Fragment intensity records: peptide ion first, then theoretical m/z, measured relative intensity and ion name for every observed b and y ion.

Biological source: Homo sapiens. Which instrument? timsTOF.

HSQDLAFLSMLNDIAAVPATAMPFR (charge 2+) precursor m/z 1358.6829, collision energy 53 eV
[1359.709:0.55] y13
[999.489:0.19] b9
[989.524:0.29] y9
[912.457:0.25] b8
[890.455:0.37] y8
[799.373:0.25] b7
[652.305:0.25] b6
[581.268:0.22] b5
[419.240:0.41] y3
[353.157:1.00] b3

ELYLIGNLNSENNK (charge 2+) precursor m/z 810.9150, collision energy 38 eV
[1215.633:0.25] y11
[1102.549:0.36] y10
[989.465:0.33] y9
[932.443:0.28] y8
[916.514:0.27] b8
[818.400:0.68] y7
[705.316:0.32] y6
[689.387:0.26] b6
[632.365:0.83] b5
[591.273:0.29] y5
[519.281:0.77] b4
[504.241:1.00] y4
[406.197:0.75] b3
[375.199:0.34] y3
[261.156:0.58] y2
[243.134:0.43] b2

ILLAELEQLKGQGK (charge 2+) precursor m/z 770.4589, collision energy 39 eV
[1426.826:0.06] y13
[1393.805:0.06] b13
[1336.783:0.08] b12
[1313.742:0.40] y12
[1208.725:0.08] b11
[1200.658:0.36] y11
[1151.703:0.13] b10
[1129.621:0.39] y10
[1023.608:0.20] b9
[1000.579:0.74] y9
[910.524:0.29] b8
[887.495:1.00] y8
[782.466:0.19] b7
[758.452:0.71] y7
[653.423:0.43] b6
[630.393:0.31] y6
[540.339:0.92] b5
[517.309:0.52] y5
[411.297:0.20] b4
[389.214:0.65] y4
[340.259:0.36] b3
[332.193:0.09] y3
[227.175:0.35] b2
[204.134:0.10] y2

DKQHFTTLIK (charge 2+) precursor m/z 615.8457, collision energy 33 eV
[1084.579:0.44] b9
[987.562:0.26] y8
[971.495:0.24] b8
[859.504:0.75] y7
[858.410:0.30] b7
[722.445:0.59] y6
[656.315:0.35] b5
[575.376:0.34] y5
[509.247:0.38] b4
[474.329:0.65] y4
[372.188:0.49] b3
[260.197:1.00] y2

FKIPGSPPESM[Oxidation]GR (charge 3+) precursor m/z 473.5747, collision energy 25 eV
[1030.462:0.44] y10
[933.409:0.17] y9
[876.388:0.24] y8
[789.356:0.41] y7
[727.414:0.29] b7
[692.303:0.74] y6
[636.324:0.15] y12++
[630.361:0.23] b6
[595.250:0.15] y5
[572.277:0.52] y11++
[515.735:0.67] y10++
[486.307:0.22] b4
[477.258:0.44] b9++
[467.208:0.19] y9++
[466.208:0.22] y4
[438.698:0.32] y8++
[395.182:1.00] y7++
[389.255:0.51] b3
[364.211:0.44] b7++
[346.655:0.28] y6++
[315.684:0.48] b6++
[276.171:0.70] b2

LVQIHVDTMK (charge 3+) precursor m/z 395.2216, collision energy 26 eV
[971.498:0.68] y8
[843.439:0.47] y7
[730.355:1.00] y6
[593.296:0.43] y5
[535.787:0.64] y9++
[494.228:0.27] y4
[379.201:0.73] y3
[278.153:0.50] y2

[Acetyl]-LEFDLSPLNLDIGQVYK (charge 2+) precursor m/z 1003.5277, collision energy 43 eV
[1346.731:0.41] y12
[1259.699:0.39] y11
[1049.563:0.30] y9
[822.436:0.36] y7
[747.356:0.46] b6
[707.409:0.28] y6
[660.324:0.62] b5
[594.325:1.00] y5
[547.240:0.68] b4
[432.213:0.73] b3
[285.145:0.26] b2

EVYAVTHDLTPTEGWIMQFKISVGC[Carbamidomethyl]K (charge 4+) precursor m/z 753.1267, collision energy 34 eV
[1174.075:0.43] b20++
[1105.553:0.19] y19++
[1036.493:0.37] b18++
[991.497:0.30] y17++
[892.447:0.15] y15++
[850.402:0.31] b15++
[841.923:0.14] y14++
[748.891:0.26] y12++
[664.330:0.12] b12++
[663.349:1.00] y6
[663.335:0.29] b6
[599.310:0.13] y10++
[550.265:0.11] y5
[463.233:0.25] y4
[463.219:0.12] b4

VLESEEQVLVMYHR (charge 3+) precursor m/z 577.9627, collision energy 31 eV
[1303.646:0.16] y10
[1174.604:0.21] y9
[1045.561:0.19] y8
[917.503:0.63] y7
[914.447:0.16] b8
[818.434:0.47] y6
[816.906:0.16] y13++
[815.378:0.18] b7
[760.364:0.38] y12++
[705.350:1.00] y5
[695.843:0.10] y11++
[687.320:0.15] b6
[606.282:0.66] y4
[558.277:0.27] b5
[523.284:0.33] y8++
[475.241:0.71] y3
[459.255:0.32] y7++
[409.721:0.25] y6++
[353.179:0.36] y5++

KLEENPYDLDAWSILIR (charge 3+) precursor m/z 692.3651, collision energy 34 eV
[1474.685:0.06] b12
[1364.721:0.09] y11
[1288.606:0.05] b11
[1217.568:0.05] b10
[1201.658:0.14] y10
[1102.542:0.05] b9
[1086.631:0.09] y9
[989.457:0.40] b8
[973.997:0.14] y16++
[973.547:0.10] y8
[917.455:0.08] y15++
[874.430:0.17] b7
[858.520:0.25] y7
[787.482:0.41] y6
[781.362:0.11] b13++
[737.846:0.09] b12++
[711.367:0.12] b6
[644.806:0.15] b11++
[614.314:0.48] b5
[609.288:0.10] b10++
[601.403:1.00] y5
[551.774:0.10] b9++
[514.371:0.19] y4
[500.271:0.18] b4
[495.232:0.13] b8++
[437.719:0.18] b7++
[401.287:0.13] y3
[394.245:0.09] y6++
[371.229:0.10] b3
[307.661:0.18] b5++
[288.203:0.06] y2

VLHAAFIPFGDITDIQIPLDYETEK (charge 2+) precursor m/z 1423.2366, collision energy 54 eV
[1235.615:0.48] y10
[1168.615:0.58] b11
[994.473:0.60] y8
[752.445:1.00] b7
[669.309:0.76] y5
[639.361:0.47] b6
[506.246:0.74] y4
[421.256:0.54] b4
[377.203:0.91] y3